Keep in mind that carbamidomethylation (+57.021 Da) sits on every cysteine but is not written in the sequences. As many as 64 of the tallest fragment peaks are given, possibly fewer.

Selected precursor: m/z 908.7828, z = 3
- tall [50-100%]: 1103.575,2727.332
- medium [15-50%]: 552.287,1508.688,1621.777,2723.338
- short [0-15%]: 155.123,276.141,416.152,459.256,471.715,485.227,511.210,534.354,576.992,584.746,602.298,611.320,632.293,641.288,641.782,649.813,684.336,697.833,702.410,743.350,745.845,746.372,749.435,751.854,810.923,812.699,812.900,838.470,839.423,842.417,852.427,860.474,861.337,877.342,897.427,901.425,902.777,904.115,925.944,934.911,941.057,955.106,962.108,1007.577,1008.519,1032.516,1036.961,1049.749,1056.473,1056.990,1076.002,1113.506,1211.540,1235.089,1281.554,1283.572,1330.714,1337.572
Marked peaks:
459.256 y(5)
746.372 y(8)
1103.575 y(11)
552.287 y(11)++
1330.714 y(13)
602.298 b(5)
1281.554 b(12)
641.288 b(12)++
697.833 b(13)++
1508.688 b(14)
1621.777 b(15)
842.417 y(9)-NH3
745.845 b(14)-H2O++
902.777 precursor-H2O+++
ID: AKCELSSTTSTDINLPFITADASGPK
Assignment confidence: good, 90%
Modified residues: only the fixed ones | Calculated mass: 2723.3324 Da | Error: -2.1 ppm | Explained intensity: 35% | Cleavages seen: 7 of 25 | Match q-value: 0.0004 | Source protein: Uncharacterized protein (CHLRE_09g393200v5, A0A2K3DDD4) | Location: 301-326

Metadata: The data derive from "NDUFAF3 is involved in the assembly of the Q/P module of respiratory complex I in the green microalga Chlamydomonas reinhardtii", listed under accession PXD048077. Material from Chlamydomonas reinhardtii was analysed. Sample details: material: purified mitochondria; extract: immunoprecipitation eluate. The peptides come from proteins digested with trypsin. Run on Q Exactive.